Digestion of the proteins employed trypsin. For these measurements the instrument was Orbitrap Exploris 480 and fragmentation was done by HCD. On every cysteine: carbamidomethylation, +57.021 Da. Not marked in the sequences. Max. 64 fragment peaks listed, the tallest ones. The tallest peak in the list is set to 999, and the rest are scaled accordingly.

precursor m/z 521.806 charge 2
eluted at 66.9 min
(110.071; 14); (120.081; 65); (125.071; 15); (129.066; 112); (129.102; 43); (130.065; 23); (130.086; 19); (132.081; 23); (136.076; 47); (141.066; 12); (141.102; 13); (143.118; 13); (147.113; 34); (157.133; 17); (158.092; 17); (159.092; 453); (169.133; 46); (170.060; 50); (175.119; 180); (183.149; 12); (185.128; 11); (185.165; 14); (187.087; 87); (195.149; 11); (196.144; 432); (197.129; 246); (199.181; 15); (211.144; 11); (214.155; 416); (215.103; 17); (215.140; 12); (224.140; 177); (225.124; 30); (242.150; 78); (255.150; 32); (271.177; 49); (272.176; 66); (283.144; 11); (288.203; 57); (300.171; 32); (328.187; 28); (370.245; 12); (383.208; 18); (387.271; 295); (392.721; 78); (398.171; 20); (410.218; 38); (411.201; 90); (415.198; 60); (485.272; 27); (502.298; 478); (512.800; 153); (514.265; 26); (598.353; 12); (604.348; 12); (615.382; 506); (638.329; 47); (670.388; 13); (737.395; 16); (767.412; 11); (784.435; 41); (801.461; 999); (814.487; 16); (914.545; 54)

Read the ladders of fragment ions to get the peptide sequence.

The precursor has m/z 521.806 and charge 2+, which gives a neutral mass of 1041.597 Da.

y-ion ladder, read starting at the C-terminus, from H2O plus a proton (19.018):
y1 175.119: +156.101 = R
y2 288.203: +113.084 = L/I
y3 387.271: +99.068 = V
y4 502.298: +115.027 = D
y5 615.382: +113.084 = L/I
y6 801.461: +186.079 = W
y7 914.545: +113.084 = L/I
Mass difference, last y ion to MH+: 128.06 = Q

Match: QIWLDVIR, calculated mass 1041.597 Da. The ladders do not distinguish L from I.

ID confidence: 0.99
Matched peaks: 158.092 y1-NH3, 159.092 Imm-W, 175.119 y1, 214.155 a2, 215.103 internal DV, 224.140 b2-H2O, 225.124 b2-NH3, 242.150 b2, 271.177 y2-NH3, 272.176 internal IW-CO, 288.203 y2, 300.171 internal IW, 328.187 internal LDV, 370.245 y3-NH3, 387.271 y3, 392.721 y6-NH3++, 410.218 b3-H2O, 411.201 b3-NH3, 415.198 internal WLD, 485.272 y4-NH3, 502.298 y4, 512.800 precursor-H2O++, 514.265 internal WLDV, 598.353 y5-NH3, 615.382 y5, 638.329 b5-H2O, 737.395 b6-H2O, 784.435 y6-NH3, 801.461 y6, 914.545 y7